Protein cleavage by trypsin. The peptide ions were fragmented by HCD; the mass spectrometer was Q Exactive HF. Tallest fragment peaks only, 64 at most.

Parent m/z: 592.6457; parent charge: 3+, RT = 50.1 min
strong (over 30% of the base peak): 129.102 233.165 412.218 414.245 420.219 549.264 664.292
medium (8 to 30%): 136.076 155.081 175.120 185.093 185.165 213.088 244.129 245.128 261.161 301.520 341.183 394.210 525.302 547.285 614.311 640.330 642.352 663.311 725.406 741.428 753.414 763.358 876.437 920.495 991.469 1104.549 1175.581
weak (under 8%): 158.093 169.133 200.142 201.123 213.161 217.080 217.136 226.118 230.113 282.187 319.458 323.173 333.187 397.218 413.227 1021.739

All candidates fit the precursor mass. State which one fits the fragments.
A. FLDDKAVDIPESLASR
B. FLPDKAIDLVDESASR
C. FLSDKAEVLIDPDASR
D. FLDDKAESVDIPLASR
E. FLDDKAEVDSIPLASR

B, peptide FLPDKAIDLVDESASR.

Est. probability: 0.99
Ions assigned: 158.093 = y1-17, 175.120 = y1, 185.093 = PD-28 internal, 185.165 = LV-28 internal, 200.142 = KA internal, 213.088 = PD internal, 213.161 = LV internal, 217.080 = ES internal, 233.165 = a2, 244.129 = DK internal, 245.128 = y2-17, 261.161 = b2, 333.187 = y3, 341.183 = PDK internal, 412.218 = PDKA internal, 420.219 = y4, 525.302 = PDKAI internal, 549.264 = y5, 640.330 = PDKAID internal, 664.292 = y6, 763.358 = y7, 876.437 = y8, 991.469 = y9, 1104.549 = y10, 1175.581 = y11